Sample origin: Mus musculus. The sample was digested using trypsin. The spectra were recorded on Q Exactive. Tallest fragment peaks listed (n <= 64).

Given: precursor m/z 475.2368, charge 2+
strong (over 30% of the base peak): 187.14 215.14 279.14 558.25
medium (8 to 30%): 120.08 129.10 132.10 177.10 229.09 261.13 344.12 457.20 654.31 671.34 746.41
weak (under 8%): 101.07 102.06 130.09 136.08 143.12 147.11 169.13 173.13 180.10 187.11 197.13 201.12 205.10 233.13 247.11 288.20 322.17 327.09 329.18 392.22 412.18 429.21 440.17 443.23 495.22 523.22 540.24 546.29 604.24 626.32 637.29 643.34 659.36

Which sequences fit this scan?
- TLNNDIM(ox)L - confident, 99%

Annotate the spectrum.
132.10 y1; 187.14 a2; 197.13 b2-H2O; 215.14 b2; 229.09 int NN; 261.13 y2-H2O; 279.14 y2; 329.18 b3; 344.12 int NND; 392.22 y3; 443.23 b4; 457.20 int LNND; 540.24 b5-H2O; 558.25 b5; 643.34 a6; 654.31 b6-NH3; 671.34 b6